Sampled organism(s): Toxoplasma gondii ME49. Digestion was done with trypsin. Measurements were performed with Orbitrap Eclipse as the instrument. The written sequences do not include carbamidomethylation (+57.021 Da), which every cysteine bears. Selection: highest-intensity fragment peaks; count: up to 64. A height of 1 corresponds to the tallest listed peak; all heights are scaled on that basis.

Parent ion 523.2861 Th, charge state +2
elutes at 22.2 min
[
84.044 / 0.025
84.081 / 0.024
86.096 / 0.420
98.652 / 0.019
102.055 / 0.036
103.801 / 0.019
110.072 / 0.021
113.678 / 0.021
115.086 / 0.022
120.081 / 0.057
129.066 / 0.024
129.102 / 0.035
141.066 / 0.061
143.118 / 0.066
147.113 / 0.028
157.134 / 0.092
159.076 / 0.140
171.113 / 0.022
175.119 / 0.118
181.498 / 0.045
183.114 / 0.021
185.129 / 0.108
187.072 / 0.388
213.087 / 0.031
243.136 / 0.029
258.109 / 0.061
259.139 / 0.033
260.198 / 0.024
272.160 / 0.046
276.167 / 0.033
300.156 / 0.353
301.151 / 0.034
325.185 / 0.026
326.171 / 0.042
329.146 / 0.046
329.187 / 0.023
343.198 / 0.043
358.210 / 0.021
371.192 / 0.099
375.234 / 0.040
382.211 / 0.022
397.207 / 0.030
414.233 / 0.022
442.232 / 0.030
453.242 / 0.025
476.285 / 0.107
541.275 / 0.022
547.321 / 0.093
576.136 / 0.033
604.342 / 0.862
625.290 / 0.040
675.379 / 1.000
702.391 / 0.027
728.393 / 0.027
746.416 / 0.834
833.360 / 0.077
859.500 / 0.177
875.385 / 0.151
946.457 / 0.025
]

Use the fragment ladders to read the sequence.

Precursor m/z 523.2861 at 2+ works out to 1044.558 Da neutral mass.

y series, C-terminal end first, starting from the mass of water plus a proton (19.018):
y1 175.119: +156.101 = R
y2 276.167: +101.048 = T
y3 375.234: +99.067 = V
y4 476.285: +101.051 = T
y5 547.321: +71.036 = A
y6 604.342: +57.021 = G
y7 675.379: +71.037 = A
y8 746.416: +71.037 = A
y9 859.500: +113.084 = L/I
Step from the last y ion to MH+: 186.06 = a gap consistent with W, or A + D, or E + G

b ions, from the N-terminus, starting at a proton (1.007):
b 187.072: +186.065 = a gap consistent with W, or A + D, or E + G
b 300.156: +113.084 = L/I
b 371.192: +71.036 = A
b 442.232: +71.040 = A

Reading, N- to C-terminus: (186.065 Da)LAAGATVTR (unresolved stretches are given as masses). I and L are not distinguished.

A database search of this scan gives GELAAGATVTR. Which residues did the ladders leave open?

GE accounts for the 186.065 gap (calc. 186.064).
Its calculated mass is 1044.556 Da, and the precursor gives 1044.558.

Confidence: 99%
Interpreted peaks: 175.119 -> y1; 276.167 -> y2; 375.234 -> y3; 476.285 -> y4; 547.321 -> y5; 604.342 -> y6; 675.379 -> y7; 746.416 -> y8; 859.500 -> y9; 187.072 -> b2; 300.156 -> b3; 371.192 -> b4; 442.232 -> b5; 259.139 -> y2-NH3; 358.210 -> y3-NH3; 329.187 -> y7-H2O(2+); 159.076 -> a2; 272.160 -> a3; 343.198 -> a4; 414.233 -> a5; 129.066 -> internal AG; 157.134 -> internal LA-CO; 185.129 -> internal LA; 243.136 -> internal EL; 301.151 -> internal AGAT; 84.044 -> imm E-H2O; 86.096 -> imm L/I; 102.055 -> imm E